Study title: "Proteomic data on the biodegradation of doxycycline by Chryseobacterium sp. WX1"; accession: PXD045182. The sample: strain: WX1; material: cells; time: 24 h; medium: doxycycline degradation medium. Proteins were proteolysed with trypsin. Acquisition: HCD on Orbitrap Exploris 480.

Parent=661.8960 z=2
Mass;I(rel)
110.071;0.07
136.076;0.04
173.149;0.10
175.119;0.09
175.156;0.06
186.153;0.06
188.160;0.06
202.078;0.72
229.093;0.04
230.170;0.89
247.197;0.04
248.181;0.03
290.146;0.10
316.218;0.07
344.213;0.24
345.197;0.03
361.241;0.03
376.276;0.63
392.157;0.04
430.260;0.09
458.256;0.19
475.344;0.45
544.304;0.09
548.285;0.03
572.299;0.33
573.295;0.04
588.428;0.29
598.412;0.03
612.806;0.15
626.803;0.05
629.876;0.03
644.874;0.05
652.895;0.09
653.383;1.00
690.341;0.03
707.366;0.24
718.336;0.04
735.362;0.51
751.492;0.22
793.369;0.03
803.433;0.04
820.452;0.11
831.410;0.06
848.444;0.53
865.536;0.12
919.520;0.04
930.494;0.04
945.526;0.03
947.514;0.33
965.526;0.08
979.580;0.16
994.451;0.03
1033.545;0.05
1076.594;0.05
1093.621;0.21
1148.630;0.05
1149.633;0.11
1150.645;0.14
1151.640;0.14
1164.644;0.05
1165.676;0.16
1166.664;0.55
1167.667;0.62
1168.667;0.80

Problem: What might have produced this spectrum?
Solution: {"(+229.16)-NNNYIVK(+229.16)": "99%"}

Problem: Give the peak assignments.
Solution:
653.383  parent-NH3^2+
230.170  cleaved tag
376.276  y1
848.444  b5
735.362  b4
475.344  y2
572.299  b3
947.514  b6
588.428  y3
344.213  b1
707.366  a4
751.492  y4
458.256  b2
979.580  y6
865.536  y5
820.452  a5
544.304  a3
430.260  a2
652.895  parent-H2O^2+
316.218  a1
718.336  b4-NH3
930.494  b6-NH3
919.520  a6
392.157  internal NNY
229.093  internal NN
136.076  Y immonium

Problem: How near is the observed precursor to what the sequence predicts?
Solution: Calculation gives m/z 661.8953, hence an error of +1.1 ppm.